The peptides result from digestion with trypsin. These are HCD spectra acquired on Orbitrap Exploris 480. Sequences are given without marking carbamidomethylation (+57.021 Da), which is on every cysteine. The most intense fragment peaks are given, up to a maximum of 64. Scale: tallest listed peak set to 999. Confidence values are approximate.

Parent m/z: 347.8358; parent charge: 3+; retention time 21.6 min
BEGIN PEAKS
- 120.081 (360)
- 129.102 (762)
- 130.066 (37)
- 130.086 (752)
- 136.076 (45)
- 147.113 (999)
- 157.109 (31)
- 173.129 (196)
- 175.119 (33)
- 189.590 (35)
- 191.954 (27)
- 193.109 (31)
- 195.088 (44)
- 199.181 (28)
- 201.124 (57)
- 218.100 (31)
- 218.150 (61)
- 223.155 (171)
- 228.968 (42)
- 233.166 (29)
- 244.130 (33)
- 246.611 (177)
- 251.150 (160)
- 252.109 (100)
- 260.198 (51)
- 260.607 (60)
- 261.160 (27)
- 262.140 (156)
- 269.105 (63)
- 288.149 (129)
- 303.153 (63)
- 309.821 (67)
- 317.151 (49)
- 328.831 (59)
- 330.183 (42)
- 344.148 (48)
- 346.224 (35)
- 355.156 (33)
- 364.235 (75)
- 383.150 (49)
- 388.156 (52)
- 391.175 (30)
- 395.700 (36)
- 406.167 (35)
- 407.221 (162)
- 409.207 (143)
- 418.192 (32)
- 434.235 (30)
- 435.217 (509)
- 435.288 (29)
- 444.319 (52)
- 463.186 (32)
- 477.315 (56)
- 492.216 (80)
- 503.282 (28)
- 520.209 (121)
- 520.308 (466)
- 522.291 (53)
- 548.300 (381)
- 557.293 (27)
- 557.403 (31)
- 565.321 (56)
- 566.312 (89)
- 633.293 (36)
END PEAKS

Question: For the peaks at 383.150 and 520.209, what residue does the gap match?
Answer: Gap of 137.059 observed, consistent with residue mass 137.059 for histidine (H).

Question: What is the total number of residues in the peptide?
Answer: 9 residues.

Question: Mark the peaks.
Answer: 147.113 = y1, 262.140 = y2, 409.207 = y3, 522.291 = y4, 330.183 = y5^2+, 395.700 = y6^2+, 309.821 = y7^3+, 328.831 = y8^3+, 252.109 = b3, 383.150 = b4, 520.209 = b5, 260.607 = b5^2+, 633.293 = b6, 317.151 = b6^2+, 129.102 = y1-H2O, 130.086 = y1-NH3, 244.130 = y2-H2O, 355.156 = a4, 492.216 = a5, 406.167 = HMH internal, 463.186 = GHMH internal, 120.081 = imm. F

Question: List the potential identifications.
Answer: GGHMHLFDK
How sure: 99%
Other possibilities: nothing close